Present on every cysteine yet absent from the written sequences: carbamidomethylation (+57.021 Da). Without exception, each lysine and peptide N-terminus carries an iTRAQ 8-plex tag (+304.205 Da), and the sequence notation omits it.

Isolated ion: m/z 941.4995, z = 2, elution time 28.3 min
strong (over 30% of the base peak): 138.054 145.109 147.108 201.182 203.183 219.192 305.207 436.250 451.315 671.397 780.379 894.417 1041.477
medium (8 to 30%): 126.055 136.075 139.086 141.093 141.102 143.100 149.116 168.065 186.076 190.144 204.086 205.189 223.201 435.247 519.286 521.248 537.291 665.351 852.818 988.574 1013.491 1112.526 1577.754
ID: MTQN[Deamidated]NFAVGYK
Confidence: high, 95%
Modifications: deamidation on N4
Formula: C70[13C]14H132N20[15N]2O24S
Error: -3.8 ppm
Explained intensity: 41%
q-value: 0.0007
Protein match: Non-selective voltage-gated ion channel VDAC2 (VDAC2, R9RFL9)
Residues: 164-174
Annotated peaks: y1 +K = 451.32; y3 +GY = 671.40; y6 +FAV = 988.57; b1 +M = 436.25; b2 +T = 537.29; b3 +Q = 665.35; b4 +N[Deamidated] = 780.38; b5 +N = 894.42; b6 +F = 1041.48; b7 +A = 1112.53; b2-18 = 519.29; a6 = 1013.49; Imm-Y = 136.08

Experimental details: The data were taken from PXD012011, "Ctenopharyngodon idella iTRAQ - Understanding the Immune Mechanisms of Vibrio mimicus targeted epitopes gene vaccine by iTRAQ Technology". Sample origin: Ctenopharyngodon idella. Grass carp were immunised with a targeted-epitope gene vaccine against Vibrio mimicus and the host proteome was compared with a control using iTRAQ labelling. The samples were the same as those used for RNA sequencing. Protease used: trypsin. The data come from Q Exactive.